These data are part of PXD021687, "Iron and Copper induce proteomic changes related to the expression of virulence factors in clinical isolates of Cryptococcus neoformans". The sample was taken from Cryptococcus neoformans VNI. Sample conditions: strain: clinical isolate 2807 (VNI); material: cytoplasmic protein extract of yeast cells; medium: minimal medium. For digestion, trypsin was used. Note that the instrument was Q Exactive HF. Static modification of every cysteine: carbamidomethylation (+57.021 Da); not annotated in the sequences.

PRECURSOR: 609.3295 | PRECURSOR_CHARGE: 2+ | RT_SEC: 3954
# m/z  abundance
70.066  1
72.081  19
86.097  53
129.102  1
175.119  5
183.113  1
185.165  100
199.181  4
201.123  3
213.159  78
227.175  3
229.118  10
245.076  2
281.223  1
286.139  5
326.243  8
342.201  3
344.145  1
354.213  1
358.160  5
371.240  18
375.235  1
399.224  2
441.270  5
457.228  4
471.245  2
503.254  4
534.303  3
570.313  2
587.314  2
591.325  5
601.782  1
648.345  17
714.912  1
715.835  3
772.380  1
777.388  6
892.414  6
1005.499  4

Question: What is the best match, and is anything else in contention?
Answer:
- VILDEGGYPVR: very strong, 99%

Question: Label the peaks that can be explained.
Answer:
175.119: y(1)
371.240: y(3)
534.303: y(4)
591.325: y(5)
648.345: y(6)
777.388: y(7)
892.414: y(8)
1005.499: y(9)
503.254: y(9)++
213.159: b(2)
326.243: b(3)
441.270: b(4)
570.313: b(5)
354.213: y(3)-NH3
185.165: a(2)
199.181: int IL-CO
201.123: int LD-CO
227.175: int IL
229.118: int LD
245.076: int DE
342.201: int ILD
358.160: int LDE
471.245: int ILDE
70.066: P immonium
72.081: V immonium
86.097: L/I immonium
Looks chimeric with: GDIIIDGGNSHYPDSIR (3+, m/z 610.30): b(3) 286.139, y(3) 375.235, b(4) 399.224, y(5) 587.314